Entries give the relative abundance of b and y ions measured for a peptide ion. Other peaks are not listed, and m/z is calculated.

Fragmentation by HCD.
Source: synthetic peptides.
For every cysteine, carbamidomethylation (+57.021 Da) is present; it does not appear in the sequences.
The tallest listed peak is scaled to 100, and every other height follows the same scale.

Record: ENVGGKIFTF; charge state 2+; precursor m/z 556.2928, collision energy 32
  166.086, Intensität 100 <y1>
  244.093, Intensität 100 <b2>
  267.134, Intensität 52 <y2>
  343.161, Intensität 7 <b3>
  414.202, Intensität 5 <y3>
  655.381, Intensität 6 <y5>
  698.383, Intensität 7 <b7>
  712.403, Intensität 19 <y6>
  769.424, Intensität 85 <y7>
  845.452, Intensität 7 <b8>
  868.493, Intensität 19 <y8>
  946.499, Intensität 4 <b9>

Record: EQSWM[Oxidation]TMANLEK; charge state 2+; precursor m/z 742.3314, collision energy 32
  147.113, Intensität 37 <y1>
  258.108, Intensität 44 <b2>
  276.155, Intensität 28 <y2>
  345.140, Intensität 17 <b3>
  389.239, Intensität 32 <y3>
  477.225, Intensität 2 <y8++>
  503.282, Intensität 49 <y4>
  570.265, Intensität 7 <y9++>
  574.320, Intensität 65 <y5>
  705.360, Intensität 47 <y6>
  806.408, Intensität 100 <y7>
  953.443, Intensität 63 <y8>
  1139.522, Intensität 15 <y9>
  1226.554, Intensität 32 <y10>

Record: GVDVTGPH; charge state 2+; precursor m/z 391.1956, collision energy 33
  156.077, Intensität 61 <y1>
  157.097, Intensität 47 <b2>
  253.130, Intensität 96 <y2>
  272.124, Intensität 40 <b3>
  310.151, Intensität 70 <y3>
  411.199, Intensität 100 <y4>
  510.267, Intensität 25 <y5>
  625.294, Intensität 100 <y6>
  626.314, Intensität 14 <b7>